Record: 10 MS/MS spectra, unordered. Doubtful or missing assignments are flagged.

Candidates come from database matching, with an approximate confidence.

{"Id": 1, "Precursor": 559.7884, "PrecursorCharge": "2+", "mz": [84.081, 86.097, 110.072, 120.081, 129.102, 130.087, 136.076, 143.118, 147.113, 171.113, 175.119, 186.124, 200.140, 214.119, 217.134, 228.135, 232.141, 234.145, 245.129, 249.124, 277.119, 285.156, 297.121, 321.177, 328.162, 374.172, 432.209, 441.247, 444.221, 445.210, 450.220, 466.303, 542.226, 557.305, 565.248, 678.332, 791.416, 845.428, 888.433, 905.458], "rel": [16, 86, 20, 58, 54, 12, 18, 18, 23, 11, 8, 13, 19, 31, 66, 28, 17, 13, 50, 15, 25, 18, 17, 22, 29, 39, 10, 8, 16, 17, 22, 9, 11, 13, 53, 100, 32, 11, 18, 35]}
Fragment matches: imm. K-NH3 = 84.081; imm. L/I = 86.097; y_1-H2O = 129.102; y_1-NH3 = 130.087; y_1 = 147.113; int. LN-CO = 200.140; int. LN = 228.135; y_2 = 234.145; y_3 = 321.177; y_4-H2O = 432.209; y_4 = 450.220; y_5 = 565.248; y_6 = 678.332; y_7 = 791.416; y_8-NH3 = 888.433; y_8 = 905.458
Suggested sequence: [+42.0106]-GLNIIDESSK selected as M+1 [0.85]; or [+42.0106]-GLN[+0.9840]IIDESSK [0.05]
Deamidation and a 13C precursor both add about 1 Da.
Formula: C47H80N12O19; Monoisotopic mass: 1116.5663 Da; Share of listed intensity explained: 50%

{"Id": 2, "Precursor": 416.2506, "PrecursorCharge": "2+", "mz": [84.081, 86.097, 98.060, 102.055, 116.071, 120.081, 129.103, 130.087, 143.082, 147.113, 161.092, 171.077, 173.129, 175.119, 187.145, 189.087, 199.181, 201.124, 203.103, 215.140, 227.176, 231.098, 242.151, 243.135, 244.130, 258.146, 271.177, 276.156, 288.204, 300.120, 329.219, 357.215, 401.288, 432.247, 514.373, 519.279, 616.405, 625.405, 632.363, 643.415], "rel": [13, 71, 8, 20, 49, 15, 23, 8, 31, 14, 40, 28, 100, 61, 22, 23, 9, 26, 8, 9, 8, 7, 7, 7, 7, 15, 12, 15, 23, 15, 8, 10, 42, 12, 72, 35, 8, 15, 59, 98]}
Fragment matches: imm. L/I = 86.097; y_1 = 175.119; b_2 = 203.103; y_2-NH3 = 271.177; y_2 = 288.204; b_3-H2O = 300.120; y_6-NH3²⁺ = 357.215; y_3 = 401.288; y_4 = 514.373
Suggested sequence: TTN[+0.9840]IILR [0.99]
Formula: C36H66N10O12; Monoisotopic mass: 830.4862 Da; Share of listed intensity explained: 30%

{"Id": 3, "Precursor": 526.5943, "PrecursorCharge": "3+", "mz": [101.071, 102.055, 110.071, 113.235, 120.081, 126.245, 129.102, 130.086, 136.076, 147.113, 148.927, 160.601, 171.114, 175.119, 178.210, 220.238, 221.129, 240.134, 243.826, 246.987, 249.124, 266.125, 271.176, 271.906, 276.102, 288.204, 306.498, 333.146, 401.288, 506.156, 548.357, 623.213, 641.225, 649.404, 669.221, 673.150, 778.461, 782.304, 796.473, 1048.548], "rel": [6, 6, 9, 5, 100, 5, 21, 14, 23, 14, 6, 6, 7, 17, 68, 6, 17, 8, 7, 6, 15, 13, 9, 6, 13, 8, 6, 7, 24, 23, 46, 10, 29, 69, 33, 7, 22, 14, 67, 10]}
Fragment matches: imm. Q = 101.071; imm. F = 120.081; imm. Y = 136.076; y_1 = 175.119; int. FT-CO = 221.129; int. FT = 249.124; y_2-NH3 = 271.176; b_2 = 276.102; y_2 = 288.204; y_3 = 401.288; b_4 = 506.156; y_4 = 548.357; a_5 = 641.225; y_5 = 649.404; b_5 = 669.221; y_6-H2O = 778.461; b_6 = 782.304; y_6 = 796.473
Suggested sequence: M[+15.9949]QDDYIFTFLIR [0.99]
Formula: C73H108N16O21S; Monoisotopic mass: 1576.7596 Da; Share of listed intensity explained: 68%

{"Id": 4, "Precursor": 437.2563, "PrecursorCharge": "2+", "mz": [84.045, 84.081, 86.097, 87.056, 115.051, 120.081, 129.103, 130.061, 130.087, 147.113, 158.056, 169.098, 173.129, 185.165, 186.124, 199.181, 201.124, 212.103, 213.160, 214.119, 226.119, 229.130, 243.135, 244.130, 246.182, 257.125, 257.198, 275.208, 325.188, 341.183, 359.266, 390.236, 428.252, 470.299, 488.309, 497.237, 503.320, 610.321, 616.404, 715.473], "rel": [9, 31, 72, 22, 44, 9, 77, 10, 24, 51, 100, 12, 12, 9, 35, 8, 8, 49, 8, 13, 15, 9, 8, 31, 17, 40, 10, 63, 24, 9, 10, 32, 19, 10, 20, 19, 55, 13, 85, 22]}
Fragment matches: -
Suggested sequence: no peptide assigned

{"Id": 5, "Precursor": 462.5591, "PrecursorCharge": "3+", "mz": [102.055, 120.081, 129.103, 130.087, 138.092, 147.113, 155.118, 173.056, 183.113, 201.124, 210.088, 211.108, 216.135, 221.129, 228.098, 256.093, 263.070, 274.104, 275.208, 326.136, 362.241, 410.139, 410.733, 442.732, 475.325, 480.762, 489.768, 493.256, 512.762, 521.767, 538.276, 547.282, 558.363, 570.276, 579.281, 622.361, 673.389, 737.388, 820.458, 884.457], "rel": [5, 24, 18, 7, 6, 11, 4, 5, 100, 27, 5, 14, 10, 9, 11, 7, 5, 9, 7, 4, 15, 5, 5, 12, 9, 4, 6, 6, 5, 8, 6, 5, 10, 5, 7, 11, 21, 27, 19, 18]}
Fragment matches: a_1 = 102.055; imm. F = 120.081; y_1-H2O = 129.103; y_1-NH3 = 130.087; y_1 = 147.113; int. DG = 173.056; a_2 = 201.124; b_2-H2O = 211.108; int. SK = 216.135; int. DGT-H2O = 256.093; int. DM[+15.9949] = 263.070; int. DGT = 274.104; y_2 = 275.208; b_3-H2O = 326.136; y_3 = 362.241; int. FDM[+15.9949] = 410.139; y_7-CH4SO²⁺ = 410.733; y_7²⁺ = 442.732; y_4 = 475.325; y_9-CH4SO²⁺ = 489.768; y_8²⁺ = 493.256; y_9-H2O²⁺ = 512.762; y_9²⁺ = 521.767; y_10-CH4SO²⁺ = 547.282; y_5-CH4SO = 558.363; y_10-H2O²⁺ = 570.276; y_10²⁺ = 579.281; y_5 = 622.361; y_6-CH4SO = 673.389; y_6 = 737.388; y_7-CH4SO = 820.458; y_7 = 884.457
Suggested sequence: EVDGTFDM[+15.9949]ISKK [0.99]
Formula: C59H96N14O22S; Monoisotopic mass: 1384.6544 Da; Share of listed intensity explained: 70%

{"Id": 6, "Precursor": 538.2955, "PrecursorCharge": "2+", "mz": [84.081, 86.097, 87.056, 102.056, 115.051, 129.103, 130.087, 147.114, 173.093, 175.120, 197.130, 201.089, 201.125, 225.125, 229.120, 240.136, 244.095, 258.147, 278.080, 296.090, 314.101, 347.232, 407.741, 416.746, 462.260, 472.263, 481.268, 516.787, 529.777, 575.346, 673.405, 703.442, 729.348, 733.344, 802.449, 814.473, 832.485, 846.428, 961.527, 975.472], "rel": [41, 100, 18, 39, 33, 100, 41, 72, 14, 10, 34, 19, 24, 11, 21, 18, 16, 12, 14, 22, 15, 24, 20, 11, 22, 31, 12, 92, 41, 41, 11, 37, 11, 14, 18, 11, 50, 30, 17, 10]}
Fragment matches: -
Suggested sequence: unassigned

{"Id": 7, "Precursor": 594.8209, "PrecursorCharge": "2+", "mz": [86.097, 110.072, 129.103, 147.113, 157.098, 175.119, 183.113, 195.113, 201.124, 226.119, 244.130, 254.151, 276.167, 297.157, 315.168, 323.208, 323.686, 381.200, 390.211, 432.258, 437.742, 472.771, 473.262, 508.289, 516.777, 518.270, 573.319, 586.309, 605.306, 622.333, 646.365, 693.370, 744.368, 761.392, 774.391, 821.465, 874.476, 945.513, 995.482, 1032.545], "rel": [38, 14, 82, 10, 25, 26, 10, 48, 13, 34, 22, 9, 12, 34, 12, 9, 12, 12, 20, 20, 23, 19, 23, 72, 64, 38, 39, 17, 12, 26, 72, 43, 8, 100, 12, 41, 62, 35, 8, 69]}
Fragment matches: imm. L/I = 86.097; y_1 = 175.119; int. DK = 244.130; y_5²⁺ = 323.686; y_6²⁺ = 381.200; y_3 = 390.211; y_7²⁺ = 437.742; y_8²⁺ = 473.262; y_9²⁺ = 516.777; y_4 = 518.270; y_5 = 646.365; y_6-NH3 = 744.368; y_6 = 761.392; y_7 = 874.476; y_8 = 945.513; y_9 = 1032.545
Suggested sequence: [+42.0106]-ISALDKQQSR selected as M+1 [0.90]
Formula: C49H86N16O18; Monoisotopic mass: 1186.6306 Da; Share of listed intensity explained: 50%

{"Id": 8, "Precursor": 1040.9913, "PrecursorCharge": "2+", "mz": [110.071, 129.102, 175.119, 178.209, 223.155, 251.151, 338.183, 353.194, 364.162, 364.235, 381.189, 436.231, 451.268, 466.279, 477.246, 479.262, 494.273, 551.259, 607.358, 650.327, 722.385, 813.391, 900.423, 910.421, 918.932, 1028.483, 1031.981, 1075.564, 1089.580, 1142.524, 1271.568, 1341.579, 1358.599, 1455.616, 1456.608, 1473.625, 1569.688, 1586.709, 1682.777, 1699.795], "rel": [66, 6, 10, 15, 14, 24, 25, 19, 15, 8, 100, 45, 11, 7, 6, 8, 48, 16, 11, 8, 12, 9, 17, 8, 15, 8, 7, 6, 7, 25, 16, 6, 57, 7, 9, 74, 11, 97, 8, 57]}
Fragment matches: imm. H = 110.071; y_1 = 175.119; int. LH-CO = 223.155; int. LH = 251.151; int. LHL = 364.235; y_3 = 436.231; int. HLLD = 479.262; y_4 = 551.259; y_5 = 650.327; y_6 = 813.391; y_7 = 900.423; y_15-NH3²⁺ = 910.421; y_15²⁺ = 918.932; y_8 = 1028.483; y_9 = 1142.524; y_10 = 1271.568; y_11-NH3 = 1341.579; y_11 = 1358.599; y_12-H2O = 1455.616; y_12-NH3 = 1456.608; y_12 = 1473.625; y_13-NH3 = 1569.688; y_13 = 1586.709; y_14-NH3 = 1682.777; y_14 = 1699.795
Suggested sequence: [+42.0106]-SLHLLDSENQSYVDFNR selected as M+2 [0.99]
Formula: C90H135N25O32; Monoisotopic mass: 2077.9705 Da; Share of listed intensity explained: 68%

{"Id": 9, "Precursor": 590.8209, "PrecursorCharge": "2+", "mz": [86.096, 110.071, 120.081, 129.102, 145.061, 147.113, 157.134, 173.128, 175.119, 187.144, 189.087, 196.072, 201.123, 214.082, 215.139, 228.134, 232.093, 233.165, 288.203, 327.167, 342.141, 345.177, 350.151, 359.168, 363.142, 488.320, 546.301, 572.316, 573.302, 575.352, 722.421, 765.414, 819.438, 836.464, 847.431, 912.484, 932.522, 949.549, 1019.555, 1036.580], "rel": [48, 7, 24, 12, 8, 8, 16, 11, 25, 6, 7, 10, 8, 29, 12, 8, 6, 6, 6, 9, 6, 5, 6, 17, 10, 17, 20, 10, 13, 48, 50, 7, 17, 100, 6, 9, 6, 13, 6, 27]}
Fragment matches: imm. L/I = 86.096; imm. F = 120.081; int. SL-CO = 173.128; y_1 = 175.119; int. SL = 201.123; int. LN = 228.134; y_2 = 288.203; y_4 = 488.320; y_5 = 575.352; y_6 = 722.421; y_7-NH3 = 819.438; y_7 = 836.464; y_8-NH3 = 932.522; y_8 = 949.549; y_9-NH3 = 1019.555; y_9 = 1036.580
Suggested sequence: [+42.0106]-TSLNFSSLLR selected as M+1 [0.90]
Formula: C52H86N14O17; Monoisotopic mass: 1178.6295 Da; Share of listed intensity explained: 63%

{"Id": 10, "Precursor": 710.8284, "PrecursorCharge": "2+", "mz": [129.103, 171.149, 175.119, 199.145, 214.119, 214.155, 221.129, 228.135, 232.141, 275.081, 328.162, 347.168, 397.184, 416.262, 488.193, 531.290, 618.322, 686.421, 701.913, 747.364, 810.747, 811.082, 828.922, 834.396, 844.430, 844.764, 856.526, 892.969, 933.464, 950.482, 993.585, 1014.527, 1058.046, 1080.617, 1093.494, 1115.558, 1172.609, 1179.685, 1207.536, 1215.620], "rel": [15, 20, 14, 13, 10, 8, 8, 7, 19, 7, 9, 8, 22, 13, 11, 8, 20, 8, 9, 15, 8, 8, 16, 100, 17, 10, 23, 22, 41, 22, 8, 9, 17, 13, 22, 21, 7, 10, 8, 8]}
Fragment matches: y_1 = 175.119; y_3 = 416.262; y_4 = 531.290; y_5 = 618.322; y_6 = 747.364; y_7 = 834.396; y_8 = 933.464; y_9 = 1093.494; y_10 = 1207.536
Suggested sequence: [+42.0106]-GLNC[+57.0215]VSESDIQR selected as M+1 [0.65]; or [+42.0106]-GLN[+0.9840]C[+57.0215]VSESDIQR [0.20]
Deamidation and a 13C precursor both add about 1 Da.

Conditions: Sample source (organism): Borreliella burgdorferi. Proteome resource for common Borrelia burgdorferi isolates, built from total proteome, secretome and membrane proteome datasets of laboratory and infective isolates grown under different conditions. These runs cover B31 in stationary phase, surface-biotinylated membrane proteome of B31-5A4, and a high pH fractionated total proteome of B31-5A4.